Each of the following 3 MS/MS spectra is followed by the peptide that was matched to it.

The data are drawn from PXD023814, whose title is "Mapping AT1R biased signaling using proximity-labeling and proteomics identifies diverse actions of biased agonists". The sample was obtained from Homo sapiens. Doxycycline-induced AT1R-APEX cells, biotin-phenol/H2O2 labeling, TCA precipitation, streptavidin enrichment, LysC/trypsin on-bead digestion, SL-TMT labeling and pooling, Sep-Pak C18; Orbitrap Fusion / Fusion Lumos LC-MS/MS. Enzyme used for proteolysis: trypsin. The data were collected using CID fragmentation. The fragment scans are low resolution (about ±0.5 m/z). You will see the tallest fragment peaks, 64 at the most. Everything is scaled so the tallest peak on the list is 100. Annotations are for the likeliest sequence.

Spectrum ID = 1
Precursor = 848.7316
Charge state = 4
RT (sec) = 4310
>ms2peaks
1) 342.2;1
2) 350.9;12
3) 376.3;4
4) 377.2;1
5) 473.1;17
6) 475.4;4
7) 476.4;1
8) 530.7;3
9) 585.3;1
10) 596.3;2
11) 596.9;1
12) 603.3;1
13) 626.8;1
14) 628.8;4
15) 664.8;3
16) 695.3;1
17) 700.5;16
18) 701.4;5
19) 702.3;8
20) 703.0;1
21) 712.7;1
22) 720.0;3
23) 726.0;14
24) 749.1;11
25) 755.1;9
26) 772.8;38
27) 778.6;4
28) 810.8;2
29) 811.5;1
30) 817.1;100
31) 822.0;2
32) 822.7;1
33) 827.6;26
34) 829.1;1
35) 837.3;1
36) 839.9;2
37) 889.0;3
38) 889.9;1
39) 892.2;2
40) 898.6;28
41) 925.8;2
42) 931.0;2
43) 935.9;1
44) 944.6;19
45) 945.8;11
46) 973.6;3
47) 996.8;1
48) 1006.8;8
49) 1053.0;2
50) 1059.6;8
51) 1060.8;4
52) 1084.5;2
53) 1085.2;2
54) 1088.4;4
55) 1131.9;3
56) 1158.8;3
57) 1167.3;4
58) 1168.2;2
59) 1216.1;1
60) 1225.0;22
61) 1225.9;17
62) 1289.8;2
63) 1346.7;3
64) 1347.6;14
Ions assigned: y4²⁺ (350.9) | y1 (376.3) | y1 iso1 (377.2) | y6²⁺ (473.1) | y2 (475.4) | y2 iso1 (476.4) | y4 (700.5) | b14³⁺ (702.3) | b15³⁺ (726.0) | y12-H2O²⁺ or b16-H2O³⁺ (749.1) | b16³⁺ (755.1) | b17-H2O³⁺ or b17-NH3³⁺ (772.8) | b18³⁺ (817.1) | y6 (944.6) | y7 (1059.6) | y7 iso1 (1060.8) | b15²⁺ (1088.4) | b16²⁺ (1131.9) | b17²⁺ (1167.3) | b18²⁺ (1225.0) | b20²⁺ (1346.7)
First choice: (tmt)-NIVHC(cam)DLK(tmt)PENVLLASADPFPQVK(tmt)
Confidence: secure, 99%
Also possible: n/a
Modified residues: a TMT 6/10/11-plex tag on the N-terminus, carbamidomethylation on C5, a TMT 6/10/11-plex tag on K8 and a TMT 6/10/11-plex tag on K24; Error: +0.9 ppm

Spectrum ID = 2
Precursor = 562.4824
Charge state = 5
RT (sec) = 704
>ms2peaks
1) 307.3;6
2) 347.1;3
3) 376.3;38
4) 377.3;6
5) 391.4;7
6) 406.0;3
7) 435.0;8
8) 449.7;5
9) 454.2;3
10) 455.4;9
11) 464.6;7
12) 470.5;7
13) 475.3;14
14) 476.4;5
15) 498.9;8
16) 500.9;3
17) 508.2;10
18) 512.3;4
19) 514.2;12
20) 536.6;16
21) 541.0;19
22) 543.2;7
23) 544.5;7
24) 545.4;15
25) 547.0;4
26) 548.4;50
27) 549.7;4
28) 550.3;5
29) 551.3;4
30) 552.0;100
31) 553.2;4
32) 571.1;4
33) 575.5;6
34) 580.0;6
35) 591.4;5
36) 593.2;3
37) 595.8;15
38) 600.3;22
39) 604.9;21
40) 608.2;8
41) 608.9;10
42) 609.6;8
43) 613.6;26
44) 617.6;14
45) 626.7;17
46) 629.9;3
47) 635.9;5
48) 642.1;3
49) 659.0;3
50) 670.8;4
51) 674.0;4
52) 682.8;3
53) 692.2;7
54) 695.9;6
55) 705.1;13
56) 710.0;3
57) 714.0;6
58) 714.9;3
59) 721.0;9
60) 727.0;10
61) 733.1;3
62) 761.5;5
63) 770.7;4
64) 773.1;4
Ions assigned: y1 (376.3) | y1 iso1 (377.3) | y2 (475.3) | y2 iso1 (476.4) | b3 (512.3) | y10²⁺ (626.7) | b14-H2O²⁺ (705.1)
First choice: (tmt)-APNTPASGANGDGSMSQTQSGSTVK(tmt)
Confidence: probable, 90%
Also possible: n/a
Modified residues: a TMT 6/10/11-plex tag on the N-terminus and a TMT 6/10/11-plex tag on K25; Error: -0.2 ppm

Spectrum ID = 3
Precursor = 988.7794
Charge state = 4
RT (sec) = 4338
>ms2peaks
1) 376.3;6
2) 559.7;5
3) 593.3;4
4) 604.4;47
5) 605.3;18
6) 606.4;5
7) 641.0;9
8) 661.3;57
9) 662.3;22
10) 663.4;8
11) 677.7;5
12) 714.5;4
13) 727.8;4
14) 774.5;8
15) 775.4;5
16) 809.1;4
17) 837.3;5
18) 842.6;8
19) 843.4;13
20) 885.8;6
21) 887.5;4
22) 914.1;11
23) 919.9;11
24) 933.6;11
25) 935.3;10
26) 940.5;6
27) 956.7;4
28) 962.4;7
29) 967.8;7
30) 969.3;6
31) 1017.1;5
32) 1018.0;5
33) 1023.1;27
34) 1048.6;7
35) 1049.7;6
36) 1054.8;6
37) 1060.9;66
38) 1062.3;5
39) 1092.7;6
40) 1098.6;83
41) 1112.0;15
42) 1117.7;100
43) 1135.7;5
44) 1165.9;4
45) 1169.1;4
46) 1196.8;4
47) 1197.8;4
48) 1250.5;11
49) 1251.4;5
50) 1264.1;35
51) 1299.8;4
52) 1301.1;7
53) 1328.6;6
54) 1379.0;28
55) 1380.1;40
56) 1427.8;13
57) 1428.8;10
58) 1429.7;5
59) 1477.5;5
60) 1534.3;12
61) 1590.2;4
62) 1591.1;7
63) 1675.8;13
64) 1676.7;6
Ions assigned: y1 (376.3) | y3 (604.4) | y3 iso1 (605.3) | y4 (661.3) | y4 iso1 (662.3) | y5 (774.5) | y5 iso1 (775.4) | y12²⁺ (809.1) | y20³⁺ (842.6) | y6 (887.5) | b14²⁺ (933.6) | b6 (935.3) | b7 (1048.6) | b7 iso1 (1049.7) | b16²⁺ (1062.3) | b8-H2O (1117.7) | b8 (1135.7) | y9 (1196.8) | b19²⁺ (1250.5) | b21²⁺ (1379.0) | b10 (1427.8) | b10 iso1 (1428.8)
First choice: (tmt)-GQEEYVLSYEPVNQQEVNYTRPVIILGPMK(tmt)
Confidence: probable, 90%
Also possible: n/a
Modified residues: a TMT 6/10/11-plex tag on the N-terminus and a TMT 6/10/11-plex tag on K30; Error: +0.7 ppm